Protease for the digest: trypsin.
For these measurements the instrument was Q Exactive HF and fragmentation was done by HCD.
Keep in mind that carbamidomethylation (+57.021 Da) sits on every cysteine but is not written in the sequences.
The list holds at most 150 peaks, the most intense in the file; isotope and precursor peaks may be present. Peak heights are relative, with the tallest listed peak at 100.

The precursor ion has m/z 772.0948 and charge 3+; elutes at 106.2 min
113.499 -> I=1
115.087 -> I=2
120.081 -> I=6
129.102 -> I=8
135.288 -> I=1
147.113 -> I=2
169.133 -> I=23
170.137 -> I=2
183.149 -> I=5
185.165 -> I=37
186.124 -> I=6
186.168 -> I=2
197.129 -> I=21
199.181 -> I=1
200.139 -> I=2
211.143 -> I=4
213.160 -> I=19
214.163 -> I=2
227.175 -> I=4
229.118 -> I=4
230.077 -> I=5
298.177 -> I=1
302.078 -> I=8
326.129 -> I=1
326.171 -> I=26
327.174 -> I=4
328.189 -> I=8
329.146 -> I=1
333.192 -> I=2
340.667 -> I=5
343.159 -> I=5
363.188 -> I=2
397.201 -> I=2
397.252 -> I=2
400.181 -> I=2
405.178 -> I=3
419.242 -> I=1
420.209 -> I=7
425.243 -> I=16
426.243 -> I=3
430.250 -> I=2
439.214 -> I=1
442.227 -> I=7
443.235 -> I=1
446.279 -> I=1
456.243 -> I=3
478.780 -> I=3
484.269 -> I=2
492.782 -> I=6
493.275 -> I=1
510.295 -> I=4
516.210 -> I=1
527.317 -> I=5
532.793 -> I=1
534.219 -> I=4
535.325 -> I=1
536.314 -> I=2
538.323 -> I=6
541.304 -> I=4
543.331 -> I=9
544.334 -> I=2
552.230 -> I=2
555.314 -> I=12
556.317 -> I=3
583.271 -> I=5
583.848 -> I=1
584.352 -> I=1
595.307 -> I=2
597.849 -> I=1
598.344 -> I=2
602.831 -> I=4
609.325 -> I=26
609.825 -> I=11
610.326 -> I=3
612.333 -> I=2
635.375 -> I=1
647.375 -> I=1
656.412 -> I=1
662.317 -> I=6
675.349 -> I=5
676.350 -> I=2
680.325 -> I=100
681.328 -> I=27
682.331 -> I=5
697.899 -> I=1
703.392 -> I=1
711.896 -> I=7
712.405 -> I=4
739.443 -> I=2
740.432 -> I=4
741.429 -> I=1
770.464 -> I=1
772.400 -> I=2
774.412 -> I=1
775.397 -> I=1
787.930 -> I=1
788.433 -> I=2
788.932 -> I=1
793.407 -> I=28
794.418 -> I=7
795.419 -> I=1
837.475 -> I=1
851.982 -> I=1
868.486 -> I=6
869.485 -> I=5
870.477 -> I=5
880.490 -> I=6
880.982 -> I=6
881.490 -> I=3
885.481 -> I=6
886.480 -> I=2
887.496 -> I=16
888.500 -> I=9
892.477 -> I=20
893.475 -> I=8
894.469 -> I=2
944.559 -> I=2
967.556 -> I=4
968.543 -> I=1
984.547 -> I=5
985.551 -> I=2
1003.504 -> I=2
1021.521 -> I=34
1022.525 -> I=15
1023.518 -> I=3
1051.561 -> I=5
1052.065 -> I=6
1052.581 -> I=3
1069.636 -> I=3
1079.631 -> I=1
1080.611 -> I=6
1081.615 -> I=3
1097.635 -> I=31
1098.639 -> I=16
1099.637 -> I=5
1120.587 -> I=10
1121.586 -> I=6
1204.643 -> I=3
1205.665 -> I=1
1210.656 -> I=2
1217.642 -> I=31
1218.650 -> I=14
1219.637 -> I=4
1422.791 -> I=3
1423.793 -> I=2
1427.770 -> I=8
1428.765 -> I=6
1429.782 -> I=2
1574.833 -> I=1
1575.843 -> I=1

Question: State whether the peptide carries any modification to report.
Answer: Nope.

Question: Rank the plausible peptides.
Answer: LVDNLGKFPLPVEVIPYGSEK
Confidence: secure, 99%

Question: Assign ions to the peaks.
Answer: 147.11 -> y1 | 363.19 -> y3 | 420.21 -> y4 | 583.27 -> y5 | 680.33 -> y6 | 340.67 -> y6++ | 793.41 -> y7 | 397.20 -> y7++ | 892.48 -> y8 | 1021.52 -> y9 | 1120.59 -> y10 | 1217.64 -> y11 | 609.33 -> y11++ | 1427.77 -> y13 | 1574.83 -> y14 | 787.93 -> y14++ | 851.98 -> y15++ | 880.49 -> y16++ | 1051.56 -> y19++ | 213.16 -> b2 | 328.19 -> b3 | 442.23 -> b4 | 555.31 -> b5 | 612.33 -> b6 | 740.43 -> b7 | 887.50 -> b8 | 984.55 -> b9 | 492.78 -> b9++ | 1097.64 -> b10 | 597.85 -> b11++ | 647.38 -> b12++ | 1422.79 -> b13 | 711.90 -> b13++ | 129.10 -> y1-H2O | 662.32 -> y6-H2O | 775.40 -> y7-H2O | 1003.50 -> y9-H2O | 595.31 -> b6-NH3 | 870.48 -> b8-NH3 | 484.27 -> b9-NH3++ | 1079.63 -> b10-H2O | 1080.61 -> b10-NH3 | 703.39 -> b13-NH3++ | 967.56 -> b18-H2O++ | 185.17 -> a2 | 527.32 -> a5 | 1069.64 -> a10 | 169.13 -> internal PV-CO | 183.15 -> internal PL-CO | 186.12 -> internal GK | 197.13 -> internal PV | 211.14 -> internal PL | 229.12 -> internal VE | 230.08 -> internal DN | 326.17 -> internal PVE | 329.15 -> internal VDN | 333.19 -> internal GKF | 343.16 -> internal DNL | 400.18 -> internal DNLG | 405.18 -> internal PYGS | 446.28 -> internal LGKF | 534.22 -> internal PYGSE | 538.32 -> internal PVEVI | 635.38 -> internal PLPVEV | 120.08 -> F immonium | 170.14 -> internal PV-CO iso1 | 186.17 -> a2 iso1 | 214.16 -> b2 iso1 | 327.17 -> internal PVE iso1 | 556.32 -> b5 iso1 | 609.83 -> y11++ iso1 | 610.33 -> y11++ iso2 | 681.33 -> y6 iso1 | 682.33 -> y6 iso2 | 741.43 -> b7 iso1 | 788.43 -> y14++ iso1 | 788.93 -> y14++ iso2 | 888.50 -> b8 iso1 | 893.48 -> y8 iso1 | 985.55 -> b9 iso1 | 1022.53 -> y9 iso1 | 1052.07 -> y19++ iso1 | 1081.62 -> b10-NH3 iso1 | 1098.64 -> b10 iso1 | 1099.64 -> b10 iso2 | 1121.59 -> y10 iso1 | 1218.65 -> y11 iso1 | 1423.79 -> b13 iso1 | 1428.77 -> y13 iso1 | 1575.84 -> y14 iso1

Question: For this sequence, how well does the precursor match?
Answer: Since the calculated m/z is 772.0946, the error works out to +0.2 ppm.